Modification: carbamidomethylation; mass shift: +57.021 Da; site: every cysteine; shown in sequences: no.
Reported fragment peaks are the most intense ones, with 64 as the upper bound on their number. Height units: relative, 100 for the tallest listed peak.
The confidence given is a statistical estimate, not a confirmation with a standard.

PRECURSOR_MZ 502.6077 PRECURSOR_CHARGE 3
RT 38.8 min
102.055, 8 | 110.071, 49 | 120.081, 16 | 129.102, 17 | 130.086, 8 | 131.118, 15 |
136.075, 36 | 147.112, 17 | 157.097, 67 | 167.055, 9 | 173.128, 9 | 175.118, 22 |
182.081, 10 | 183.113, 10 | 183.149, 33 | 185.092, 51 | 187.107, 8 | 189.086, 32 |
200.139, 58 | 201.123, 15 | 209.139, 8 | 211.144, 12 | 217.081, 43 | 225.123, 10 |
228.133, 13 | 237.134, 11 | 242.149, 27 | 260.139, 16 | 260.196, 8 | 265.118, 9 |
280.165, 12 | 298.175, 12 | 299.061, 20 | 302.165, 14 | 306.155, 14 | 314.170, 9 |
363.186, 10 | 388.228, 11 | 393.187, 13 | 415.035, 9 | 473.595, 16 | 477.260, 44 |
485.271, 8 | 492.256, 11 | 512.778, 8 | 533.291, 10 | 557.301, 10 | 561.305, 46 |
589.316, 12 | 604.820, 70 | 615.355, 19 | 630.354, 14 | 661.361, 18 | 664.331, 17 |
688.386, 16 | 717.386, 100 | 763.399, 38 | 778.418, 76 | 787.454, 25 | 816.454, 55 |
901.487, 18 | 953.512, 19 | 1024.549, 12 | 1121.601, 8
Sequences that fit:
#1 SPISPAHVSELVNR: 99%
Monoisotopic mass: 1504.7998 Da
Share of listed intensity explained: 60%
Cleavages seen: 11 of 13
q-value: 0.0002
From protein: Alpha-aminoadipic semialdehyde synthase, mitochondrial-like (LOC116286530, A0A6P8GZJ6)
Position in protein: 51-64
Order not fixed by the main ion series: E10-L11, V12-N13
Ions assigned:
| m/z | ion |
|---|---|
| 102.055 | imm. E |
| 110.071 | imm. H |
| 157.097 | a2 |
| 173.128 | internal IS-28 |
| 175.118 | y1 |
| 183.113 | internal IS-18 |
| 183.149 | internal PI-28 |
| 185.092 | b2 |
| 187.107 | internal VS |
| 189.086 | internal SE-28 |
| 201.123 | internal IS |
| 209.139 | internal HV-28 |
| 211.144 | internal PI |
| 217.081 | internal SE |
| 237.134 | internal HV |
| 280.165 | b3-18 |
| 298.175 | b3 |
| 306.155 | internal PAH |
| 388.228 | y3 |
| 393.187 | internal SPAH |
| 473.595 | y13^3 |
| 477.260 | y8^2 |
| 492.256 | internal PAHVS |
| 512.778 | y9^2 |
| 561.305 | y10^2 |
| 604.820 | y11^2 |
| 630.354 | y5 |
| 661.361 | y12^2 |
| 717.386 | y6 |
| 816.454 | y7 |
| 953.512 | y8 |
| 1024.549 | y9 |
| 1121.601 | y10 |

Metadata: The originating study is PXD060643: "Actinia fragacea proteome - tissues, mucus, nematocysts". In terms of species, the sample is from Actinia fragacea. Experimental condition: material: nematocysts; extract: SDT buffer protein extract, trypsin digest. Proteolytic enzyme: trypsin. Instrument: Q Exactive HF.